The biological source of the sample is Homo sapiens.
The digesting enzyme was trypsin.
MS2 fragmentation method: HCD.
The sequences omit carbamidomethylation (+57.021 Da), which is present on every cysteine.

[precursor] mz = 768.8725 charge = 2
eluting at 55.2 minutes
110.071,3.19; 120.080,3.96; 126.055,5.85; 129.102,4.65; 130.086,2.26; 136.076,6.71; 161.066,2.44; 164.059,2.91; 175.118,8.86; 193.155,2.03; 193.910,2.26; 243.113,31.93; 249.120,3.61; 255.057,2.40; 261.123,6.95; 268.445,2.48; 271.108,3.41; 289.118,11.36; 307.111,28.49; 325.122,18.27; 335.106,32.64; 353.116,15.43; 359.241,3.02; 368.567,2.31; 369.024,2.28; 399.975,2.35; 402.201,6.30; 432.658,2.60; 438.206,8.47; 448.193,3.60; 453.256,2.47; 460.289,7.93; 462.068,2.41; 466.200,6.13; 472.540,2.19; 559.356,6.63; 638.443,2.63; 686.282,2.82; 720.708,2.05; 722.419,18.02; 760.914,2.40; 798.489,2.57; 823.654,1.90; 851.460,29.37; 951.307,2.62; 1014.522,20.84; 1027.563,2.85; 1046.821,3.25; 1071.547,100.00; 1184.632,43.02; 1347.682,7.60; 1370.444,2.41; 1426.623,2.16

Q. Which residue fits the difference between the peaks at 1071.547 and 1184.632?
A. The separation is 113.085, consistent with leucine or isoleucine (L/I) at residue mass 113.084.

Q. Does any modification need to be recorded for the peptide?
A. Yes. To be listed: acetylation on the N-terminus and oxidation on M1.

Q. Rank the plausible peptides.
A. (ac)-M(ox)YLGYEYVTAIR
Posterior probability: 0.99

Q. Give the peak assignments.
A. 136.08 [Imm-Y] | 175.12 [y1] | 289.12 [b2-CH4SO] | 325.12 [a2] | 335.11 [b2-H2O] | 353.12 [b2] | 359.24 [y3] | 402.20 [b3-CH4SO] | 438.21 [a3] | 448.19 [b3-H2O] | 460.29 [y4] | 466.20 [b3] | 559.36 [y5] | 686.28 [b5] | 722.42 [y6] | 851.46 [y7] | 1014.52 [y8] | 1071.55 [y9] | 1184.63 [y10] | 1347.68 [y11]

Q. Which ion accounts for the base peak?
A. That peak, m/z 1071.547, is y9: the last 9 residues (GYEYVTAIR), charge 1+.

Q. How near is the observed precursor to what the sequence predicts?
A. Calc. m/z 768.8738, error -1.7 ppm.